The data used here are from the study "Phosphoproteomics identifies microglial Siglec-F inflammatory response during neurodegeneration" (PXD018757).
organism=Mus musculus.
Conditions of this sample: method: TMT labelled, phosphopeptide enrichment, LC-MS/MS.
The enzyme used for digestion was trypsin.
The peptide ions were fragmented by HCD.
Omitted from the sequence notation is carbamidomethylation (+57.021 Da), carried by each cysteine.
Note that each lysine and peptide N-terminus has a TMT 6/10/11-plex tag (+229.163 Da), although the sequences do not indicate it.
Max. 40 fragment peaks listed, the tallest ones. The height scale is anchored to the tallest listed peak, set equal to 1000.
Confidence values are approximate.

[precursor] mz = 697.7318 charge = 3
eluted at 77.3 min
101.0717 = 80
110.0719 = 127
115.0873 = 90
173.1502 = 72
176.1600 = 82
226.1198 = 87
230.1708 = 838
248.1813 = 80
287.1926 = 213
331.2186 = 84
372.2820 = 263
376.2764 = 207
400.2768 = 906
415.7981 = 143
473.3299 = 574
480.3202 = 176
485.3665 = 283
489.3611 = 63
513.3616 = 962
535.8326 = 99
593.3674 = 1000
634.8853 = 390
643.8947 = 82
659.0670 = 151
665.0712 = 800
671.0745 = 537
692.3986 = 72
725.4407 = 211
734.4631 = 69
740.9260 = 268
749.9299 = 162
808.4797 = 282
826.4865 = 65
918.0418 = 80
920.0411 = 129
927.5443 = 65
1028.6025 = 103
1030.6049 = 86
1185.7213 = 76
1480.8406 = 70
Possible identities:
  GLIPDT(ph)PEEKPK, confident, 99%
Modified residues: phosphorylation on T6
Calculated mass: 2090.1633 Da
Matched intensity: 77%
Cleavages seen: 9 of 11
Protein: Serine racemase (Srr, Q9QZX7)
Position in protein: 66-77
Observed mass: 2090.174 Da
Residues whose order the peaks leave open: P4-D5, P7-E8
Peak identities:
* 230.1708 = intact tag
* 287.1926 = b1
* 372.2820 = a2
* 376.2764 = y1
* 400.2768 = b2
* 415.7981 = y3^2
* 473.3299 = y2
* 480.3202 = y4^2
* 485.3665 = a3
* 513.3616 = b3
* 535.8326 = y5-H2O^2
* 593.3674 = y6^2
* 634.8853 = y7-H3PO4^2
* 665.0712 = prec-H3PO4^3
* 692.3986 = y8-H3PO4^2
* 725.4407 = b5
* 740.9260 = y9-H3PO4^2
* 808.4797 = b6-H3PO4
* 1185.7213 = y6
* 1480.8406 = y9-H3PO4